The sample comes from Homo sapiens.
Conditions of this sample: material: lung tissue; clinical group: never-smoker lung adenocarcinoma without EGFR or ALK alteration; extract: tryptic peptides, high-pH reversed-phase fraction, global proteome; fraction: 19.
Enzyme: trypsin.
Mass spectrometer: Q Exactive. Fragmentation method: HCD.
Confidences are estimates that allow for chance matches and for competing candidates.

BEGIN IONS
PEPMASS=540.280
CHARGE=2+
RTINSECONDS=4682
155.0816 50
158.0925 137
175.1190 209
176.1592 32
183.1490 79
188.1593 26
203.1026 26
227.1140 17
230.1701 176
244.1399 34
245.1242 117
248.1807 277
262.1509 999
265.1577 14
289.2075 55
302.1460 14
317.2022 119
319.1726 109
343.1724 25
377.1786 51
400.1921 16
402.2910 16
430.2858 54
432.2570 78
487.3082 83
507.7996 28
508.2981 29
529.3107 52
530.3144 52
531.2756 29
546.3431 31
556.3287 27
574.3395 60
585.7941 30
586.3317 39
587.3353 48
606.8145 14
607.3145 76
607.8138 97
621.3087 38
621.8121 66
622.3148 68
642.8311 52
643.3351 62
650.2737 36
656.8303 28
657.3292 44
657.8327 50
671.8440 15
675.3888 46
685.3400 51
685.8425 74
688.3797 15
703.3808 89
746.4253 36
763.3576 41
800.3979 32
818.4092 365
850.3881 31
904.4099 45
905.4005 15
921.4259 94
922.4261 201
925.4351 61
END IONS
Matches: {"[TMT6plex]-SLGSEDSR": "99%"}
PTMs: a TMT 6/10/11-plex tag on the N-terminus | Elemental formula: C40[13C]4H75N12[15N]O18 | Bonds covered: 7 of 7 | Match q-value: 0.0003 | Species: Homo sapiens | Order taken from the database: none
Peak identities:
mz,ion
158.0925,y1-17
175.1190,y1
230.1701,whole tag
244.1399,y2-18
245.1242,y2-17
262.1509,y2
289.2075,a1
317.2022,b1
377.1786,y3
402.2910,a2
430.2858,b2
487.3082,b3
531.2756,p-18^2
546.3431,a4
556.3287,b4-18
574.3395,b4
650.2737,y6
675.3888,a5
703.3808,b5
763.3576,y7
800.3979,b6-18
818.4092,b6